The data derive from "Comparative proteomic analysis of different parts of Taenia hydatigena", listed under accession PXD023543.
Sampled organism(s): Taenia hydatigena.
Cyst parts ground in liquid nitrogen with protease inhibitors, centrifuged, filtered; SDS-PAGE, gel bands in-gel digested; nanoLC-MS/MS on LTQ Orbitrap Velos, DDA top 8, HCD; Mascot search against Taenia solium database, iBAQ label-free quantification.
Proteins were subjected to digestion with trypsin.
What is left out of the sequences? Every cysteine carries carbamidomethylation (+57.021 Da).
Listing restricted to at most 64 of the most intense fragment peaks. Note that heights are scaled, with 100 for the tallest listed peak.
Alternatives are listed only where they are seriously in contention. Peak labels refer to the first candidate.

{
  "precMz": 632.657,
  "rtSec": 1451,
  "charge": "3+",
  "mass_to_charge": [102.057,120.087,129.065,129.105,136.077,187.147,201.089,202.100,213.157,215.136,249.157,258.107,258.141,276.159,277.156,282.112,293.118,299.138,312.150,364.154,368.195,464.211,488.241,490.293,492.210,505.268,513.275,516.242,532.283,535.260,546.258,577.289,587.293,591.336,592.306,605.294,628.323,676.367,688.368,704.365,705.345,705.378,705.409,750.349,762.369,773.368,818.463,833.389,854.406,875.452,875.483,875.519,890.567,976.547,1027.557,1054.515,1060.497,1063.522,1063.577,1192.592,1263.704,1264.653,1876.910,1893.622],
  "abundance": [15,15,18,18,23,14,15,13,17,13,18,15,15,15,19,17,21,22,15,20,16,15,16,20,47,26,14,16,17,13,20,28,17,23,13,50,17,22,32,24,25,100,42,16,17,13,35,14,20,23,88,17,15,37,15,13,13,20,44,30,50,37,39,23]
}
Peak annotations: y2 +EK (276.159), y4 +TI (490.293), y5 +T (591.336), y6 +N (705.378), y7 +I (818.463), y8 +G (875.483), y9 +T (976.547), y10 +S (1063.577), y10²⁺ (532.283), y11 +E (1192.592), b2 +AG (129.065), b5 +AEY (492.210), b6 +I (605.294), b7 +V (704.365), b8 +E (833.389), y2-H2O (258.141), y16-H2O²⁺ (875.452), b6-H2O (587.293), b11-H2O (1060.497), a7 (676.367), AE internal (201.089), GAE internal (258.107), YI internal (277.156), AEY internal (364.154), EYIV internal (505.268), imm E (102.057), imm Y (136.077)
ID: AGAEYIVESTGINTTIEK (confident, 99%)
Monoisotopic mass: 1894.9524 Da
Cleavages seen: 12 of 17
Measured neutral mass: 1894.949 Da
Residues the ladder does not order: A1-G2, A3-Y5, T15-I16, E17-K18